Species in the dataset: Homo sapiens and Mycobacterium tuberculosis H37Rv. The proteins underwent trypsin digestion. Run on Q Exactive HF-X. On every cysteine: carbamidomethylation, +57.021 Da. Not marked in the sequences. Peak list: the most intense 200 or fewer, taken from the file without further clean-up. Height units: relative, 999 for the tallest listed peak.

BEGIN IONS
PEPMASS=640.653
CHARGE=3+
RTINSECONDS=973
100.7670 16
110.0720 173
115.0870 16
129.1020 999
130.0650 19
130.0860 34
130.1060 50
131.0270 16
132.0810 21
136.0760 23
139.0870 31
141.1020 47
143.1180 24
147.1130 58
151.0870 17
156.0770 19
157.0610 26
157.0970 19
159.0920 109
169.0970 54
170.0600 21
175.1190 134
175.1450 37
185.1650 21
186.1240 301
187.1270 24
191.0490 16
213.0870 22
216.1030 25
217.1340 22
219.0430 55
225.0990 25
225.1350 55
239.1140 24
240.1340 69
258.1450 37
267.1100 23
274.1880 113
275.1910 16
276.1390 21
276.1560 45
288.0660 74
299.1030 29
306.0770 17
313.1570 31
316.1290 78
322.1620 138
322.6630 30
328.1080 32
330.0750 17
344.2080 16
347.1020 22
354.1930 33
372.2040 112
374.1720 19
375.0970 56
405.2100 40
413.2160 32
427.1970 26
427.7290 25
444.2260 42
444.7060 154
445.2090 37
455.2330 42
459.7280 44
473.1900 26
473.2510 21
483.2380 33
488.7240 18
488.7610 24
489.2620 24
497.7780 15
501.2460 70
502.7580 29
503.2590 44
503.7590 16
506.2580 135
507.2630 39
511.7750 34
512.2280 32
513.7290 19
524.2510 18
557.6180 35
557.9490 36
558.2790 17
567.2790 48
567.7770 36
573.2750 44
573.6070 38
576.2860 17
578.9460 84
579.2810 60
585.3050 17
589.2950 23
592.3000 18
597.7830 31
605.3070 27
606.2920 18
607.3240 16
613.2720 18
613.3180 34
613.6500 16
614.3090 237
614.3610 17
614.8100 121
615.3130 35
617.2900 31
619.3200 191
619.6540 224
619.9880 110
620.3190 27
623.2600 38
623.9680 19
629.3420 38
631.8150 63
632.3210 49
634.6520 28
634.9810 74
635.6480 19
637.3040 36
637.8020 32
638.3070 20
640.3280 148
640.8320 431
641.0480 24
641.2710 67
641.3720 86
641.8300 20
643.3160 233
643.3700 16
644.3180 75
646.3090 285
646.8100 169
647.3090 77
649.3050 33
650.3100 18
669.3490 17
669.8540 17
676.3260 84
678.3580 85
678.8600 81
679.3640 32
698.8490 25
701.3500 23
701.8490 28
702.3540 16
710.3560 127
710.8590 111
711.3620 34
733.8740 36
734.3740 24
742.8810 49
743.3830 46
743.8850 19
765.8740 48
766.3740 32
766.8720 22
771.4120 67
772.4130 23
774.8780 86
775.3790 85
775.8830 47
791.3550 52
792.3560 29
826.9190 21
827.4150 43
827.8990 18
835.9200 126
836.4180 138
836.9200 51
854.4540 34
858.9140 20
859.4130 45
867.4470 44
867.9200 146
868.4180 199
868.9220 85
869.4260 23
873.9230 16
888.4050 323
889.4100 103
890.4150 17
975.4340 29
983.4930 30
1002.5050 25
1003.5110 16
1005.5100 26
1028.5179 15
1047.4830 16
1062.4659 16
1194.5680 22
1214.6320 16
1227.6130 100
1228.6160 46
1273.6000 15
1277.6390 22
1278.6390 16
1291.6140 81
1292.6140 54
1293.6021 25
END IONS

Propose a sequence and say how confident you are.
GKWEKPFEM[+15.9949]KHTTER - 0.99

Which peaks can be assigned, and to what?
110.07 H immonium, 159.09 W immonium, 169.10 b2-NH3+, 175.12 y1+, 186.12 b2+, 187.13 b2+ iso1, 313.16 y5-H2O++, 322.16 y5++, 322.66 y5++ iso1, 344.21 a3+, 354.19 b3-H2O+, 372.20 b3+, 374.17 PFE internal, 405.21 y3+, 427.73 y7-CH4SO++, 444.23 KWE internal, 459.73 y7++, 473.25 a4+, 483.24 b4-H2O+, 501.25 b4+, 506.26 y4+, 507.26 y4+ iso1, 524.25 y8++, 578.95 y13+++, 579.28 y13+++ iso1, 597.78 y9++, 614.31 y10-CH4SO++, 614.81 y10-CH4SO++ iso1, 615.31 y10-CH4SO++ iso2, 619.32 precursor-CH4SO+++, 619.65 precursor-CH4SO+++ iso1, 619.99 precursor-CH4SO+++ iso2, 620.32 precursor-CH4SO+++ iso3, 629.34 b5+, 634.65 precursor-H2O+++, 634.98 precursor-NH3+++, 637.30 y10-H2O++, 637.80 y10-H2O++ iso1, 638.31 y10-H2O++ iso2, 643.32 y5+, 644.32 y5+ iso1, 646.31 y10++, 646.81 y10++ iso1, 647.31 y10++ iso2, 649.31 PFEM[+15.9949]K internal, 650.31 PFEM[+15.9949]K internal iso1, 678.36 y11-CH4SO++, 678.86 y11-CH4SO++ iso1, 679.36 y11-CH4SO++ iso2, 698.85 b11-H2O++, 701.35 y11-H2O++, 701.85 y11-NH3++, 702.35 y11-NH3++ iso1, 710.36 y11++, 710.86 y11++ iso1, 711.36 y11++ iso2, 742.88 y12-CH4SO++, 743.38 y12-CH4SO++ iso1, 743.89 y12-CH4SO++ iso2, 765.87 y12-H2O++, 766.37 y12-H2O++ iso1, 766.87 y12-H2O++ iso2, 771.41 y6+, 772.41 y6+ iso1, 774.88 y12++, 775.38 y12++ iso1, 775.88 y12++ iso2, 835.92 y13-CH4SO++, 836.42 y13-CH4SO++ iso1, 836.92 y13-CH4SO++ iso2, 854.45 y7-CH4SO+, 858.91 y13-H2O++, 859.41 y13-NH3++, 867.92 y13++, 868.42 y13++ iso1, 868.92 y13++ iso2, 869.43 y13++ iso3, 983.49 y8-CH4SO+, 1002.51 b8+, 1003.51 b8+ iso1, 1047.48 y8+, 1194.57 y9+, 1227.61 y10-CH4SO+, 1228.62 y10-CH4SO+ iso1, 1273.60 y10-H2O+, 1277.64 b10+, 1278.64 b10+ iso1, 1291.61 y10+, 1292.61 y10+ iso1